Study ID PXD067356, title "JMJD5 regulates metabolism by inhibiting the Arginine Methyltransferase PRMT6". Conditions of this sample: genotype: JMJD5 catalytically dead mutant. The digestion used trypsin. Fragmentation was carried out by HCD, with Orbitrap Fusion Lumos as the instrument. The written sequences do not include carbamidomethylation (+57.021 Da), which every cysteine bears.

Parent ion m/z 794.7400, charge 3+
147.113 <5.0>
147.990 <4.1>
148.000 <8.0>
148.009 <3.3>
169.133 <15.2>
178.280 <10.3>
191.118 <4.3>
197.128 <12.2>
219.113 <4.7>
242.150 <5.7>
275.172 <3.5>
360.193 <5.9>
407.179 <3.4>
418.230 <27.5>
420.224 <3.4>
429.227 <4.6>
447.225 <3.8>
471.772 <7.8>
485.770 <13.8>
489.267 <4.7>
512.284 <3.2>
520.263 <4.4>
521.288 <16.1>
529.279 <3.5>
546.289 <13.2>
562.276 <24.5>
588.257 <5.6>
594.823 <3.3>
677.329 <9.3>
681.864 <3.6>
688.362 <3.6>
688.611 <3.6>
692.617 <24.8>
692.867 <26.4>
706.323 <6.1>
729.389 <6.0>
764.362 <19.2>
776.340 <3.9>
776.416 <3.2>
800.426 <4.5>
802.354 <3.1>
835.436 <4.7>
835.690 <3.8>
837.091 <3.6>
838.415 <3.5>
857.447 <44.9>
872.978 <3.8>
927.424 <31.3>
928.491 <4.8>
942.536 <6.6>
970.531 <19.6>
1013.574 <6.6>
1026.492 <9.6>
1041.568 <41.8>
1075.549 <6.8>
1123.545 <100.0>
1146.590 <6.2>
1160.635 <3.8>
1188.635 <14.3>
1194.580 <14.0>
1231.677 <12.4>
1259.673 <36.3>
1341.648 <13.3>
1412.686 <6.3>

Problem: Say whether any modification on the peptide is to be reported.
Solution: No, there is none to report.

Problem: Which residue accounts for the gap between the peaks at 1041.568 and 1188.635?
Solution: Subtraction gives 147.067, which matches the residue mass of phenylalanine (F) (147.068).

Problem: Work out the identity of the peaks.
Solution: y11 1123.545, b9 857.447, b11 1041.568, b13 1259.673, y9 927.424, y4 418.230, y11++ 562.276, b10 970.531, y8 764.362, b11++ 521.288, int PV-CO 169.133, b12 1188.635, y12 1194.580, b10++ 485.770, y13 1341.648, y6 546.289, a13 1231.677, int PV 197.128, y10 1026.492, y7 677.329, a10 942.536, a11 1013.574, y14 1412.686, b7 729.389, int PVY 360.193, int AGI 242.150, y1 147.113, int AF 219.113, y5 489.267, b9++ 429.227, b8 800.426, int AF-CO 191.118, a12 1160.635, int PVYS 447.225, b9-H2O++ 420.224, b12++ 594.823, b11-H2O++ 512.284

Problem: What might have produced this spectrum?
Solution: LRVGSTDAGIAFAPVYSMGAPSSK
P(correct): 99%

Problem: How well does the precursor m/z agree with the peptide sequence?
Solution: The error is -2.8 ppm, given a calculated m/z of 794.7423.

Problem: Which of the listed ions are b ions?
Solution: b7, b8, b9, b10, b11, b12 and b13.